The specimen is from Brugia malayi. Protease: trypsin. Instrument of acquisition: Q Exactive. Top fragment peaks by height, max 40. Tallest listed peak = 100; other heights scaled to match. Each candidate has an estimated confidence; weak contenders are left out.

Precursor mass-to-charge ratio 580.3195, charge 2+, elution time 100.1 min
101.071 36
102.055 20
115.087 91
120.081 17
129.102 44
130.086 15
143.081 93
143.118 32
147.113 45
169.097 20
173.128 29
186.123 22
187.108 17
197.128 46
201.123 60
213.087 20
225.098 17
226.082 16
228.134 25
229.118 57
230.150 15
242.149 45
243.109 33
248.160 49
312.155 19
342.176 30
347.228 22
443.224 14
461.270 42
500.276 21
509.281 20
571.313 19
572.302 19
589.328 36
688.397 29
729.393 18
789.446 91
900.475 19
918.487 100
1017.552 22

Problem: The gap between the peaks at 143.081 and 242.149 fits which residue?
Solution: That is a gap of 99.068, so it matches valine (V) (residue mass 99.068).

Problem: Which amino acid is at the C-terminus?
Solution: Residue: lysine (K).

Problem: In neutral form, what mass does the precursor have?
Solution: 1158.624 Da. Working: subtract the proton mass 1.00728 from the m/z, then multiply by 2.

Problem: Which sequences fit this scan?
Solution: AAVETVQNVTK (confidence 0.99)

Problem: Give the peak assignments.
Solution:
101.071: immonium Q
102.055: immonium E
115.087: a2
129.102: y1-H2O
130.086: y1-NH3
143.081: b2
147.113: y1
173.128: internal-TV-CO
201.123: internal-TV
228.134: internal-VQ
229.118: internal-VE
230.150: y2-H2O
242.149: b3
243.109: internal-QN
248.160: y2
342.176: internal-VQN
347.228: y3
443.224: internal-TVQN
461.270: y4
500.276: y9-H2O++
509.281: y9++
571.313: b6
572.302: y5-NH3
589.328: y5
688.397: y6
789.446: y7
900.475: y8-H2O
918.487: y8
1017.552: y9